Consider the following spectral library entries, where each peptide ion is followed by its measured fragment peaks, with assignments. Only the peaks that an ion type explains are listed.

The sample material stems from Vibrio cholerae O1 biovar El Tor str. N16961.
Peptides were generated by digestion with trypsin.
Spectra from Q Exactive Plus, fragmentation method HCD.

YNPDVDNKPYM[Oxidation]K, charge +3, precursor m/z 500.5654
129.102 = 21 y1-18
130.086 = 6 y1-17
136.075 = 100 imm. Y
147.112 = 9 y1
185.091 = 10 internal PD-28
213.086 = 29 internal PD
250.118 = 7 a2
261.086 = 20 b2-17
278.112 = 18 b2
294.146 = 7 y2
312.153 = 6 internal PDV
427.181 = 13 internal PDVD
490.265 = 15 y4-64
505.751 = 4 y8^2+
554.262 = 30 y4
563.262 = 5 y9^2+
579.791 = 11 y10-64^2+
611.790 = 17 y10^2+
682.355 = 4 y5
732.400 = 5 y6-64
796.399 = 7 y6
911.424 = 10 y7
946.494 = 5 y8-64
1010.494 = 6 y8
1061.522 = 6 y9-64
1125.521 = 6 y9
P(correct): 99%

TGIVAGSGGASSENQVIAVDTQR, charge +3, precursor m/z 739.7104
101.070 = 11 imm. Q
175.119 = 12 y1
185.164 = 17 internal IV-28
213.159 = 9 internal IV
226.082 = 6 internal EN-18
228.133 = 6 internal QV
243.108 = 7 internal NQ
244.092 = 11 internal EN
272.159 = 26 b3
371.228 = 12 b4
372.150 = 7 internal ENQ
404.223 = 20 y3
414.273 = 6 a5
442.264 = 10 b5
519.251 = 25 y4
618.319 = 31 y5
689.355 = 68 y6
771.397 = 6 b10
802.439 = 100 y7
901.508 = 26 y8
1316.606 = 6 b15
P(correct): 99%

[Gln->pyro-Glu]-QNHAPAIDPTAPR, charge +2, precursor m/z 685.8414
110.071 = 9 imm. H
175.118 = 5 y1
209.102 = 4 internal HA
335.144 = 15 a3
363.139 = 72 b3
406.181 = 24 a4
417.150 = 4 b4-17
434.176 = 52 b4
541.307 = 86 y5
602.265 = 5 b6
656.333 = 6 y6
769.417 = 4 y7
830.375 = 10 b8
840.461 = 5 y8
937.506 = 100 y9
1008.544 = 12 y10
P(correct): 99%

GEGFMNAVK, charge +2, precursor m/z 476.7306
102.055 = 31 imm. E
104.053 = 11 imm. M
120.080 = 68 imm. F
129.102 = 54 y1-18
130.086 = 47 y1-17
147.112 = 56 y1
159.076 = 100 a2
187.071 = 54 b2
244.091 = 22 b3
246.090 = 13 internal MN
246.180 = 15 y2
317.127 = 19 internal MNA
317.218 = 16 y3
431.261 = 20 y4
504.188 = 12 b5-18
562.299 = 46 y5
709.368 = 16 y6
766.388 = 97 y7
P(correct): 99%

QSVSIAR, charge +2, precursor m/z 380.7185
101.071 = 16 a1
158.092 = 16 y1-17
175.118 = 100 y1
198.087 = 19 b2-18
246.156 = 31 y2
359.238 = 19 y3
371.713 = 42 precursor-18^2+
446.271 = 94 y4
545.340 = 44 y5
632.373 = 20 y6
P(correct): 99%